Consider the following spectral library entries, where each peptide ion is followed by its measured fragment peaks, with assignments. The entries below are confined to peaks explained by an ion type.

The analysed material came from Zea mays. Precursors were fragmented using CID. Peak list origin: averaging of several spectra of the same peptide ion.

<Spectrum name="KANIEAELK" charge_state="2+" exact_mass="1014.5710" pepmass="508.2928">
<mass_to_charge>260.191 297.150 299.166 330.124 357.171 371.221 389.233 399.264 410.232 427.259 460.269 499.280 499.771 528.302 539.272 556.299 571.301 589.309 599.339 610.309 627.335 702.393 728.382 738.366 739.352 756.377 799.408 816.433 841.462 852.435 869.460 887.470</mass_to_charge>
<int>209 83 54 72 99 92 108 119 73 109 298 58 304 67 79 191 95 394 95 102 281 275 173 93 201 719 92 742 111 70 240 999</int>
<ion>"y2" "b3-NH3" "internal ANI" "internal EAE" "internal NIE" "y3-H2O" "y3" "a4" "b4-NH3" "b4" "y4" "p-H2O^2+" "p-NH3^2+" "a5" "b5-NH3" "b5" "y5-H2O" "y5" "a6" "b6-NH3" "b6" "y6" "a7" "b7-H2O" "b7-NH3" "b7" "y7-NH3" "y7" "a8" "b8-NH3" "b8" "y8"</ion>
</Spectrum>
Certainty: very strong

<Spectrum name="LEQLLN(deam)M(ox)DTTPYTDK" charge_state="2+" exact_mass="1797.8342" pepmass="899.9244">
<mass_to_charge>363.182 371.185 456.268 484.268 569.357 597.349 623.292 624.286 658.277 712.369 724.347 770.324 778.852 825.396 859.409 891.399 940.414 1087.445 1176.514 1202.473 1251.564 1315.556</mass_to_charge>
<int>355 713 181 941 155 852 999 193 154 113 185 169 748 170 110 324 275 202 117 985 90 339</int>
<ion>"y3" "b3" "a4" "b4" "a5" "b5" "y5" "y5 iso1" "y11^2+" "b6" "y6" "y13-NH3^2+" "y13^2+" "y7" "b7" "p-NH3^2+" "y8" "y9" "b10" "y10" "y11-CH4SO" "y11"</ion>
</Spectrum>
Certainty: very strong

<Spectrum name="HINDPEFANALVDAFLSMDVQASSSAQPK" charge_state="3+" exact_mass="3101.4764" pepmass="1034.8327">
<mass_to_charge>372.219 443.251 480.213 530.290 611.788 617.315 661.329 704.348 718.833 754.349 775.384 819.374 827.884 853.372 884.427 903.442 927.928 984.443 1002.516 1050.976 1117.527 1118.539 1164.539 1222.555 1248.573 1335.591 1336.591 1430.141 1507.698</mass_to_charge>
<int>396 243 106 167 118 754 173 624 224 999 796 175 797 144 390 688 251 294 369 280 243 248 230 222 244 204 262 222 79</int>
<ion>"y3" "y4" "b4" "y5" "b11^2+" "y6" "b12^2+" "y7" "b13^2+" "b14^2+" "y8" "b15-NH3^2+" "b15^2+" "b7" "b16^2+" "y9" "b17^2+" "b18-H2O^2+" "y10" "b19^2+" "y11" "y11 iso1" "b21^2+" "b11" "y12" "y13" "y13 iso1" "b27^2+" "b14"</ion>
</Spectrum>
Certainty: very strong

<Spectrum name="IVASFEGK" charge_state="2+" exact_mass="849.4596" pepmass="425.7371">
<mass_to_charge>204.130 315.160 316.144 333.174 480.243 549.267 567.270 620.291 638.308 719.362 737.376</mass_to_charge>
<int>58 72 21 119 102 52 267 62 999 44 381</int>
<ion>"y2" "y3-H2O" "y3-NH3" "y3" "y4" "y5-H2O" "y5" "y6-H2O" "y6" "y7-H2O" "y7"</ion>
</Spectrum>
Certainty: very strong

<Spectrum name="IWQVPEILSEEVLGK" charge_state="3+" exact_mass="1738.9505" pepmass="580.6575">
<mass_to_charge>227.101 317.212 416.279 428.221 445.185 499.295 527.288 545.323 598.322 624.341 674.362 725.385 753.384 761.392 856.462 866.465 874.475 987.561 1213.651</mass_to_charge>
<int>74 108 94 386 135 113 494 112 64 44 246 62 396 999 69 212 417 83 57</int>
<ion>"internal PE" "y3" "y4" "b3" "internal SEEV" "a4" "b4" "y5" "y11-H2O^2+" "b5" "y6" "a6" "b6" "y7" "y8-H2O" "b7" "y8" "y9" "y11"</ion>
</Spectrum>
Certainty: very strong